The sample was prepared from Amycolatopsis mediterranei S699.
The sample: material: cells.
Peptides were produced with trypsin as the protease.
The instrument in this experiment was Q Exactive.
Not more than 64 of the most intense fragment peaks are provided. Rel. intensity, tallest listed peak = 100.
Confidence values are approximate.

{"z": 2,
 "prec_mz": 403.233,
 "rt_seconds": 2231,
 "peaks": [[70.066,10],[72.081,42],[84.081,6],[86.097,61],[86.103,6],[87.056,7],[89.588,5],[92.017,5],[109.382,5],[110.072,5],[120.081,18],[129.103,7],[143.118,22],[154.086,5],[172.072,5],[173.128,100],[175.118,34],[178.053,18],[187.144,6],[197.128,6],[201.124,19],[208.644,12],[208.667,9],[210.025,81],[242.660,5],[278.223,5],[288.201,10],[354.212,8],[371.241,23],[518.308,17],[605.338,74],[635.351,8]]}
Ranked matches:
  SLSFPVR (prob. 95%)
Molecular formula: C37H60N10O10
Theoretical neutral mass: 804.4494 Da
Matched intensity: 64%
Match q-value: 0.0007
Species: Amycolatopsis mediterranei
Order not fixed by the main ion series: S1-L2, P5-V6
Matched peaks:
- a2, 173.128
- y5, 605.338
- imm. L/I, 86.097
- imm. V, 72.081
- y1, 175.118
- y3, 371.241
- b2, 201.124
- imm. F, 120.081
- y4, 518.308
- imm. P, 70.066
- y3-NH3, 354.212
- internal-PV, 197.128